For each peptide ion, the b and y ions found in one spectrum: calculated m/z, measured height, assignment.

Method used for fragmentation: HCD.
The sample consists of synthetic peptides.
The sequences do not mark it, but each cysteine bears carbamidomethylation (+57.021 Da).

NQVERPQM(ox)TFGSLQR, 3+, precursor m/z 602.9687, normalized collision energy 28
(175.119 | 50) "y1"
(243.109 | 220) "b2"
(342.177 | 50) "b3"
(500.237 | 10) "b8++"
(503.294 | 30) "y4"
(560.315 | 160) "y5"
(590.793 | 20) "y10++"
(627.321 | 40) "b5"
(668.843 | 70) "y11++"
(707.383 | 70) "y6"
(733.364 | 410) "y12++"
(782.899 | 999) "y13++"
(808.431 | 60) "y7"
(852.432 | 80) "b7"

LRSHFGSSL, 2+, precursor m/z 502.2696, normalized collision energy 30
(110.071 | 70) "immonium H"
(132.102 | 418) "y1"
(219.134 | 534) "y2"
(270.192 | 81) "b2"
(321.180 | 221) "b5++"
(349.690 | 895) "b6++"
(393.206 | 906) "b7++"
(436.722 | 709) "b8++"
(445.728 | 418) "y8++"
(494.283 | 999) "b4"
(510.256 | 186) "y5"
(641.352 | 523) "b5"
(698.373 | 383) "b6"
(734.347 | 81) "y7"
(785.405 | 267) "b7"
(890.448 | 116) "y8"

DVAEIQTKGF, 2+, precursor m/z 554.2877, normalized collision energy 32
(166.086 | 160) "y1"
(215.103 | 999) "b2"
(223.108 | 150) "y2"
(286.140 | 380) "b3"
(347.200 | 90) "y6++"
(351.203 | 350) "y3"
(415.182 | 320) "b4"
(447.240 | 20) "y8++"
(452.250 | 450) "y4"
(528.266 | 30) "b5"
(580.309 | 360) "y5"
(693.393 | 519) "y6"
(822.436 | 260) "y7"
(893.473 | 719) "y8"
(942.489 | 30) "b9"

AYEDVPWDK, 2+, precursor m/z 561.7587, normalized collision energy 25
(147.113 | 20) "y1"
(235.108 | 460) "b2"
(262.140 | 50) "y2"
(273.140 | 20) "y4++"
(364.150 | 60) "b3"
(444.709 | 20) "y7++"
(448.219 | 40) "y3"
(479.177 | 100) "b4"
(526.240 | 150) "y8++"
(545.272 | 639) "y4"
(578.246 | 70) "b5"
(644.340 | 170) "y5"
(759.367 | 420) "y6"
(888.410 | 999) "y7"
(1051.473 | 30) "y8"

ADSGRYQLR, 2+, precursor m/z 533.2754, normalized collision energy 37
(175.119 | 300) "y1"
(187.071 | 90) "b2"
(288.203 | 50) "y2"
(396.727 | 20) "y6++"
(416.262 | 50) "y3"
(440.243 | 999) "y7++"
(487.226 | 30) "b5"
(497.757 | 30) "y8++"
(579.325 | 170) "y4"
(650.289 | 20) "b6"
(778.348 | 70) "b7"
(891.432 | 30) "b8"

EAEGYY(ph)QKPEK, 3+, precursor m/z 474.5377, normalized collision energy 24
(147.113 | 30) "y1"
(201.087 | 20) "b2"
(315.184 | 20) "y5++"
(373.208 | 90) "y3"
(436.699 | 250) "y6++"
(501.303 | 30) "y4"
(518.231 | 160) "y7++"
(546.742 | 999) "y8++"
(611.263 | 170) "y9++"
(629.362 | 20) "y5"
(646.782 | 40) "y10++"
(872.391 | 40) "y6"

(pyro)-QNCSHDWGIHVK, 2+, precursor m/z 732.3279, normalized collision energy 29
(147.113 | 140) "y1"
(226.082 | 30) "b2"
(246.181 | 320) "y2"
(383.240 | 360) "y3"
(386.113 | 70) "b3"
(496.259 | 130) "y8++"
(496.324 | 40) "y4"
(539.775 | 70) "y9++"
(553.346 | 190) "y5"
(609.741 | 999) "b10++"
(619.790 | 70) "y10++"
(659.275 | 230) "b11++"
(725.231 | 490) "b6"
(739.425 | 310) "y6"
(854.452 | 250) "y7"
(911.310 | 130) "b7"
(968.332 | 290) "b8"
(991.511 | 110) "y8"
(1078.543 | 50) "y9"
(1081.416 | 539) "b9"
(1218.474 | 150) "b10"
(1317.543 | 40) "b11"

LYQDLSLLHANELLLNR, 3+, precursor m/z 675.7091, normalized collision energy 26
(175.119 | 20) "y1"
(277.155 | 280) "b2"
(289.162 | 30) "y2"
(402.246 | 80) "y3"
(405.213 | 80) "b3"
(515.330 | 80) "y4"
(520.240 | 60) "b4"
(540.301 | 130) "y9++"
(596.844 | 80) "y10++"
(628.414 | 60) "y5"
(633.324 | 20) "b5"
(653.385 | 100) "y11++"
(696.902 | 320) "y12++"
(699.357 | 10) "b12++"
(753.444 | 240) "y13++"
(757.457 | 30) "y6"
(810.957 | 689) "y14++"
(871.500 | 80) "y7"
(874.986 | 999) "y15++"
(942.537 | 130) "y8"
(956.518 | 250) "y16++"
(1079.596 | 130) "y9"
(1192.680 | 40) "y10"

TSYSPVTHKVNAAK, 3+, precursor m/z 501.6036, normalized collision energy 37
(147.113 | 340) "y1"
(189.087 | 519) "b2"
(218.150 | 200) "y2"
(289.187 | 80) "y3"
(384.230 | 110) "y7++"
(403.230 | 200) "y4"
(434.754 | 320) "y8++"
(484.288 | 210) "y9++"
(501.256 | 70) "b9++"
(502.298 | 290) "y5"
(532.814 | 999) "y10++"
(576.330 | 589) "y11++"
(630.393 | 380) "y6"
(657.862 | 110) "y12++"
(701.378 | 80) "y13++"
(767.452 | 410) "y7"
(868.500 | 579) "y8"
(967.568 | 150) "y9"
(1064.621 | 200) "y10"
(1151.653 | 40) "y11"

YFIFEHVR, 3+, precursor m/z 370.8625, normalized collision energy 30
(175.119 | 250) "y1"
(206.127 | 100) "y3++"
(270.648 | 30) "y4++"
(274.187 | 100) "y2"
(311.139 | 50) "b2"
(344.182 | 230) "y5++"
(400.724 | 100) "y6++"
(411.246 | 320) "y3"
(474.259 | 10) "y7++"
(540.289 | 400) "y4"
(687.357 | 999) "y5"
(800.441 | 70) "y6"

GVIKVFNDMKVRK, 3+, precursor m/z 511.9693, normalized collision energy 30
(147.113 | 20) "y1"
(157.097 | 160) "b2"
(265.692 | 70) "y4++"
(270.181 | 70) "b3"
(303.214 | 30) "y2"
(331.213 | 759) "y5++"
(388.726 | 30) "y6++"
(402.282 | 280) "y3"
(445.747 | 80) "y7++"
(497.345 | 110) "b5"
(502.765 | 40) "b9++"
(519.282 | 280) "y8++"
(530.377 | 260) "y4"
(568.816 | 879) "y9++"
(616.347 | 30) "b11++"
(632.863 | 999) "y10++"
(644.413 | 50) "b6"
(661.418 | 90) "y5"
(689.405 | 609) "y11++"
(694.398 | 20) "b12++"
(758.456 | 20) "b7"
(776.445 | 60) "y6"
(873.483 | 260) "b8"
(890.488 | 60) "y7"
(1004.523 | 20) "b9"
(1037.556 | 60) "y8"
(1136.625 | 50) "y9"

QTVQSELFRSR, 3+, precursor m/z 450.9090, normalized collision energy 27
(175.119 | 20) "y1"
(230.114 | 40) "b2"
(262.151 | 10) "y2"
(283.164 | 20) "y4++"
(329.182 | 30) "b3"
(339.706 | 120) "y5++"
(404.227 | 80) "y6++"
(447.743 | 949) "y7++"
(511.773 | 999) "y8++"
(561.307 | 739) "y9++"
(588.804 | 10) "b10++"
(611.831 | 250) "y10++"

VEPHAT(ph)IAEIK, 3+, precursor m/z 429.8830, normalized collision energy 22
(147.113 | 50) "y1"
(229.118 | 240) "b2"
(260.197 | 90) "y2"
(460.277 | 30) "y4"
(481.739 | 50) "y8++"
(530.265 | 999) "y9++"
(573.361 | 30) "y5"
(594.787 | 90) "y10++"
(825.412 | 30) "y7"

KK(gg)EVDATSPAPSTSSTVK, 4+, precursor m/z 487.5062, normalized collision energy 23
(147.113 | 20) "y1"
(300.179 | 20) "b4++"
(311.674 | 20) "y6++"
(357.521 | 20) "b9+++"
(357.693 | 70) "b5++"
(381.200 | 10) "b10+++"
(393.211 | 80) "b6++"
(403.716 | 999) "y8++"
(434.261 | 20) "y4"
(443.735 | 60) "b7++"
(476.244 | 10) "b13+++"
(487.251 | 739) "b8++"
(487.761 | 559) "y10++"
(500.283 | 30) "b3"
(521.293 | 70) "y5"
(531.277 | 40) "y11++"
(535.777 | 130) "b9++"
(571.296 | 350) "b10++"
(581.801 | 10) "y12++"
(599.351 | 40) "b4"
(617.320 | 10) "y13++"
(622.341 | 110) "y6"
(709.373 | 160) "y7"
(714.378 | 50) "b5"
(785.415 | 50) "b6"
(806.425 | 519) "y8"
(877.463 | 10) "y9"
(886.463 | 40) "b7"
(973.495 | 60) "b8"
(974.515 | 60) "y10"